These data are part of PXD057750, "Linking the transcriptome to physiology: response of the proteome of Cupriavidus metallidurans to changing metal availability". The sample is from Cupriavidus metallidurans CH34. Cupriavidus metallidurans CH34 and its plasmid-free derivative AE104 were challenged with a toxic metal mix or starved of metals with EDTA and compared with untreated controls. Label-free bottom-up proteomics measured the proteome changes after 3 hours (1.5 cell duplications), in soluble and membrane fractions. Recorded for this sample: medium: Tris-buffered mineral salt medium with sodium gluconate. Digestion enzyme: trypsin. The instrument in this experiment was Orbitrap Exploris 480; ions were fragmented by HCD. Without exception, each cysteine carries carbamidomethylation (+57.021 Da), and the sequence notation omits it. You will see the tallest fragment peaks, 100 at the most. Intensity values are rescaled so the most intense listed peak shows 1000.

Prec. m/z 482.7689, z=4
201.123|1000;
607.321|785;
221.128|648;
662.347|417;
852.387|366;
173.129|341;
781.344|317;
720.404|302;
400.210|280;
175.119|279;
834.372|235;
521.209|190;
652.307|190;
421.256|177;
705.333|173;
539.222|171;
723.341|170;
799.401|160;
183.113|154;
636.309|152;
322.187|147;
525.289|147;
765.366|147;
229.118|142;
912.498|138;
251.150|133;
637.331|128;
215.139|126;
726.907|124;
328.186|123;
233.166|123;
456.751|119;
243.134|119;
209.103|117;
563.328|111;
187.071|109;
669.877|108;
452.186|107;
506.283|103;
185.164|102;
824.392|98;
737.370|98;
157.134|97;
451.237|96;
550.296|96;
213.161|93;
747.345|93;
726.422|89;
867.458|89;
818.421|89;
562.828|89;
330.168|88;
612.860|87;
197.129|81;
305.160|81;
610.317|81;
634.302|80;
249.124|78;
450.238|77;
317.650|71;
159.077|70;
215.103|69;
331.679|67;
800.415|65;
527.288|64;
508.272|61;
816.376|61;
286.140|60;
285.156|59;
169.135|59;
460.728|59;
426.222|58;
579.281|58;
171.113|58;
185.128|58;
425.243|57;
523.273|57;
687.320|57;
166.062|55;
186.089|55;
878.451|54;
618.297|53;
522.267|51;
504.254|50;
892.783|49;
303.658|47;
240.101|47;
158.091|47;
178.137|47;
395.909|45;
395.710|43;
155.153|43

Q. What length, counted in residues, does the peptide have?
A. The peptide has 16 residues.

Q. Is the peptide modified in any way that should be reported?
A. Nope.

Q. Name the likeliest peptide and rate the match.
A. DLTFLDVLVLHHVNHR, confident

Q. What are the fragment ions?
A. 201.123 a(2), 662.347 y(5), 400.210 y(6)^2, 175.119 y(1), 705.333 b(6), 799.401 y(6), 525.289 y(4), 229.118 b(2), 912.498 y(7), 328.186 internal-LDV, 456.751 y(7)^2, 563.328 y(9)^2 isotope, 669.877 y(11)^2, 506.283 y(8)^2, 726.422 y(12)^2, 562.828 y(9)^2, 330.168 b(3), 331.679 y(5)^2, 508.272 y(4)-NH3, 426.222 y(3), 158.091 y(1)-NH3